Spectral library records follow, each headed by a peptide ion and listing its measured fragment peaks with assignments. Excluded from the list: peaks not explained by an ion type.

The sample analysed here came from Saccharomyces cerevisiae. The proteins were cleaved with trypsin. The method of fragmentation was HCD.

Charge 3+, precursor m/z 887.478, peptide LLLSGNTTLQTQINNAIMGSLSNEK
101.0717[24] (immonium Q)
129.1030[17] (y1-H2O)
147.1135[19] (y1)
187.1455[15] (internal-TL-CO)
199.1813[52] (a2)
201.1243[12] (internal-LS)
215.1408[12] (internal-TL)
227.1766[72] (b2)
228.1349[12] (internal-IN)
229.0938[11] (internal-NN)
230.1141[15] (y4-H2O^2+)
242.1513[10] (internal-LQ)
258.1454[13] (y2-H2O)
300.1312[15] (internal-NNA)
340.2603[10] (b3)
390.1986[17] (y3)
413.2153[10] (internal-INNA)
477.2292[30] (y4)
590.3167[13] (y5)
677.3532[14] (y6)
734.3739[69] (y7)
782.4490[10] (b8-H2O)
800.4586[10] (b8)
865.4122[100] (y8)
978.4957[52] (y9)
1049.5376[26] (y10)
1163.5895[20] (y11)
1277.6270[33] (y12)
1390.7205[13] (y13)
Estimated confidence: 90%

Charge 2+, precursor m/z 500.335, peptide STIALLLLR
157.1347[15] (internal-IA-CO)
161.0943[15] (a2)
175.1201[20] (y1)
185.1301[22] (internal-IA)
189.0887[21] (b2)
284.1610[20] (b3-H2O)
514.3748[19] (y4)
627.4587[52] (y5)
698.4929[100] (y6)
811.5786[46] (y7)
Estimated confidence: 99%

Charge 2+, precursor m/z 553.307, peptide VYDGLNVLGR
136.0762[74] (immonium Y)
143.1183[5] (internal-GL-CO)
171.1141[4] (internal-GL)
175.1201[10] (y1)
186.1255[7] (internal-NV-CO)
214.1208[4] (internal-NV)
232.1424[6] (y2)
235.1455[52] (a2)
263.1414[6] (b2)
327.2050[10] (internal-LNV)
345.2277[8] (y3)
444.2941[6] (y4)
558.3410[17] (y5)
728.4457[44] (y7)
825.4672[6] (y8-H2O)
826.4440[6] (y8-NH3)
843.4720[100] (y8)
1006.5368[25] (y9)
Estimated confidence: 99%